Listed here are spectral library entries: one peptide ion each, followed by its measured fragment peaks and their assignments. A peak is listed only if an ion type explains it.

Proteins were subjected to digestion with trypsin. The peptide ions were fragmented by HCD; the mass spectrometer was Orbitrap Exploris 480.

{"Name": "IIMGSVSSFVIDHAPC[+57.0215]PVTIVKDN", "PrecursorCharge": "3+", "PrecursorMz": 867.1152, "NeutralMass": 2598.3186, "mz_values": [120.081,189.069,199.180,215.139,227.175,228.171,258.090,276.100,280.166,298.176,302.153,357.159,358.215,376.182,421.208,475.250,588.336,689.382,885.503,912.964,956.483,991.488,1000.000,1049.535,1093.049,1112.557,1113.051,1121.559,1125.560,1142.585,1178.074,1187.080,1213.620,1350.682,1465.700,1578.795,1998.988], "intensity_values": [4.3,2.9,100.0,3.0,54.6,7.1,6.2,6.7,4.3,2.7,2.7,4.0,2.7,29.0,4.0,18.3,5.3,9.4,6.8,2.6,5.9,5.7,11.8,4.0,3.9,4.0,7.8,21.2,2.6,20.7,6.6,29.9,7.6,5.7,6.4,4.9,3.4], "annotation": ["imm F","internal-MG","a2","internal-TI","b2","internal-VK","internal-PC[+57.0215]","internal-MGS","internal-PVT-H2O","internal-PVT","internal-IMG","internal-C[+57.0215]PV","b3","y3","internal-VSSF","y4","y5","y6","y8","y16 2+","y17 2+","y18-NH3 2+","y18 2+","y19 2+","y20 2+","y21-H2O 2+","y21-NH3 2+","y21 2+","y10-NH3","y10","y22-H2O 2+","y22 2+","y11","y12","y13","y14","y18"]}
Confidence in the match: very high, 99%

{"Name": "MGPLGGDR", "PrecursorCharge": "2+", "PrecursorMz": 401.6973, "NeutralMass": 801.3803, "mz_values": [112.087,127.086,155.081,158.092,161.074,175.119,183.149,189.069,211.143,268.166,286.121,307.666,336.176,347.167,387.162,393.184,404.188,517.272,597.300,614.325,653.337,654.322,671.346], "intensity_values": [3.6,13.5,18.9,3.1,6.8,25.8,32.0,9.4,8.6,3.4,15.4,57.8,4.7,7.4,4.7,3.0,100.0,66.3,2.1,28.8,2.3,3.3,71.2], "annotation": ["imm R-NH3","internal-GP-CO","internal-GP","y1-NH3","a2","y1","internal-PL-CO","b2","internal-PL","internal-GPL","b3","y6 2+","y7 2+","y3","y4-NH3","precursor-NH3 2+","y4","y5","y6-NH3","y6","y7-H2O","y7-NH3","y7"]}
Confidence in the match: very high, 99%